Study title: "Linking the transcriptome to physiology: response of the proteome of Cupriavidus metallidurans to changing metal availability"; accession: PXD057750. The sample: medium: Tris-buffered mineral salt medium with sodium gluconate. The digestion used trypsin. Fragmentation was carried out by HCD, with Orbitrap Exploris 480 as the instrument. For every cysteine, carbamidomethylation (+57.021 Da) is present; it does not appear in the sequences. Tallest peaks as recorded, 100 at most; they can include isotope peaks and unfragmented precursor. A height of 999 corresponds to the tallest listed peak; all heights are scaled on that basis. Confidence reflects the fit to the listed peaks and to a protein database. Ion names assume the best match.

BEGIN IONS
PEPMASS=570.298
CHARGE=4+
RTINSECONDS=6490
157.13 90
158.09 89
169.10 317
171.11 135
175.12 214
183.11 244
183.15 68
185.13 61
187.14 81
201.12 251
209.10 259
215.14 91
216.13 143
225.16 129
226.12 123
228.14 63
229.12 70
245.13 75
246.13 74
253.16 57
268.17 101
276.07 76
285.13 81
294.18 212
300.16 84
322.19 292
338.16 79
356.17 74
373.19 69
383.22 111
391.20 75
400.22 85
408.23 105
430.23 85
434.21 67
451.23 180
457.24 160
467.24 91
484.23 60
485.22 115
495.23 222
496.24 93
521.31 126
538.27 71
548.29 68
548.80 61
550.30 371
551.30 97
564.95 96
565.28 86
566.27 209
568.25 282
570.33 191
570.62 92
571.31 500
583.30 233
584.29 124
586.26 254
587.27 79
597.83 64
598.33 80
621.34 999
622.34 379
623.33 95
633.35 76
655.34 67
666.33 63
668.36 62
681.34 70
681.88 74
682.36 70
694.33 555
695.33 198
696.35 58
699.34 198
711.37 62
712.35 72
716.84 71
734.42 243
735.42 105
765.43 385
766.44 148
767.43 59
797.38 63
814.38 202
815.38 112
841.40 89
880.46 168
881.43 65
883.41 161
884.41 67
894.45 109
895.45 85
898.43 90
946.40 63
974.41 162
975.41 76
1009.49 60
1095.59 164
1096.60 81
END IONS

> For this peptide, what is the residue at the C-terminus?
Lysine (K)

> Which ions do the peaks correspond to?
y2 (294.18), y3 (408.23), y4 (521.31), y6 (765.43), y6++ (383.22), y7 (880.46), y9 (1095.59), y9++ (548.29), y10++ (597.83), y11++ (633.35), y12++ (681.88), b2 (229.12), b5 (584.29), b6 (712.35), b19+++ (711.37), y3-NH3 (391.20), b4-H2O (495.23), b5-H2O (566.27), b6-H2O (694.33), b7-H2O (841.40), b8-H2O (898.43), b11-H2O++ (583.30), b15-NH3++ (797.38), a2 (201.12), int(GPA) (226.12), int(PAV) (268.17), int(VSKD) (430.23), int(FHAQ) (484.23), b4-H2O isotope (496.24), y9++ isotope (548.80), y10++ isotope (598.33), b6-H2O isotope (695.33), y6 isotope (766.44), y6 2nd isotope (767.43), y9 isotope (1096.60)

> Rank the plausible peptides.
EVFHAQFGPAVSKDPFLNFK
Estimated probability: 99%
Looks chimeric with: HAFETLDCIAVEFR (3+, m/z 569.94): y1 (175.12), b2 (209.10), y2 (322.19), b3 (356.17), y3 (451.23), y4 (550.30), b5 (586.26), y5 (621.34), b6 (699.34), y6 (734.42), b7 (814.38), y7 (894.45), b8 (974.41)